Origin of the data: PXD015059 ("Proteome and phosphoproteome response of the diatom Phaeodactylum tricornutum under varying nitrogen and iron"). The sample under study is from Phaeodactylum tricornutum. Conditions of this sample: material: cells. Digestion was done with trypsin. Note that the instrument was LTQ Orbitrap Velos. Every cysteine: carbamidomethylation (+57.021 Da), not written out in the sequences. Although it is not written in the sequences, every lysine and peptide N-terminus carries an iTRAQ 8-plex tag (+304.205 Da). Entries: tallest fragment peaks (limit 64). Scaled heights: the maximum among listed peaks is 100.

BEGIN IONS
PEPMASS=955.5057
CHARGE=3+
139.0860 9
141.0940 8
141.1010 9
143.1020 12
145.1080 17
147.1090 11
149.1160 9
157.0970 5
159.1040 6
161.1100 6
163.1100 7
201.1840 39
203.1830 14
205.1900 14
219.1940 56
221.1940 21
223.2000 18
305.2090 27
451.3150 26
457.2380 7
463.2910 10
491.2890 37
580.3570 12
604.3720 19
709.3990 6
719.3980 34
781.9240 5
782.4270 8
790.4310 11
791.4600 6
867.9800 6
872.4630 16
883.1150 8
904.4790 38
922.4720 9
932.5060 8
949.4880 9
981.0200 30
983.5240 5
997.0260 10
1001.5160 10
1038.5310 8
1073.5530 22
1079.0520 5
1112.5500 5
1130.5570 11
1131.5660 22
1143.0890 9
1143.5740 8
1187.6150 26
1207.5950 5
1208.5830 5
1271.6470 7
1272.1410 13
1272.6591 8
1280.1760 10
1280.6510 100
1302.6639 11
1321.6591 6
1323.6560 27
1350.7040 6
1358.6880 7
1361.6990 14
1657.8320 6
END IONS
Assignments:
451.3150  y1 +K
580.3570  y2 +E
709.3990  y3 +E
872.4630  y4 +Y
1130.5570  y6 +EE
781.9240  y7^2+ +K
981.0200  y11^2+
1073.5530  y13^2+ +AN
1187.6150  y15^2+ +LD
491.2890  b1 +W
604.3720  b2 +L
719.3980  b3 +D
790.4310  b4 +A
904.4790  b5 +N
1302.6639  b9
867.9800  b10^2+ +K
932.5060  b11^2+ +E
997.0260  b12^2+ +E
1207.5950  b15^2+ +YEE
983.5240  b6-H2O
463.2910  a1
949.4880  parent-H2O^3+
305.2090  cleaved tag
782.4270  y7^2+ isotope
Top hit: WLDANPTAEKEEYEEK
P(correct): 0.99
Mods: only the fixed ones | Calculated monoisotopic mass: 2863.5008 Da | Intensity explained: 41% | Cleavages seen: 12 of 15 | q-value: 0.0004 | Protein: Protein heat shock protein Hsp70 (HSP70A, B7FQ84) | Protein positions: 582-597 | Order not shown by the fragments: P6-E9